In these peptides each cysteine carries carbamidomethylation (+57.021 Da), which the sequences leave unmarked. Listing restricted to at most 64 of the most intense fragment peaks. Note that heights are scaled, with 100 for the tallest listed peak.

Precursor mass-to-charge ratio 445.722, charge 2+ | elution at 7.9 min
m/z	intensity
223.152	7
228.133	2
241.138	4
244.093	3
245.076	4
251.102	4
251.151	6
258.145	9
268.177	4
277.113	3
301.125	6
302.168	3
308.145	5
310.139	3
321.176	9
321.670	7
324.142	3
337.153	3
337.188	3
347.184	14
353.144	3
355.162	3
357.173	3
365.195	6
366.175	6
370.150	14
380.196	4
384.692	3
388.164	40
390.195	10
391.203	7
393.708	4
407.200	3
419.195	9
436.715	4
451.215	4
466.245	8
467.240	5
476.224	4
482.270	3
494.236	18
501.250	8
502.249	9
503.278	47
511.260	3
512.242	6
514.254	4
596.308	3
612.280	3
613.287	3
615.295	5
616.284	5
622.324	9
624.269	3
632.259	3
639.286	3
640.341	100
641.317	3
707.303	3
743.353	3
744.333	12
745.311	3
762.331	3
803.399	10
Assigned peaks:
y3 +NEK	390.195
y4 +L	503.278
y5 +H	640.341
y6 +Y	803.399
b2 +SY	251.102
b3 +H	388.164
b4 +L	501.250
b5 +N	615.295
b5++	308.145
b6 +E	744.333
y2-H2O	258.145
y5-H2O	622.324
b3-H2O	370.150
prec-H2O++	436.715
internal LN	228.133
internal NE	244.093
internal HL	251.151
internal LNE	357.173
internal HLN	365.195
internal HLNE	494.236
Assignment: SYHLNEK (confidence 99%)
Modifications: none; Elemental formula: C39H59N11O13; Calculated mass: 889.4294 Da; Share of listed intensity explained: 62%; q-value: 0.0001; Observed mass: 889.429 Da; Stretches of unproven order: none

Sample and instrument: Source species: Flavobacterium johnsoniae. Sample conditions: medium: CYE medium. Protein cleavage by trypsin. The data come from timsTOF Pro.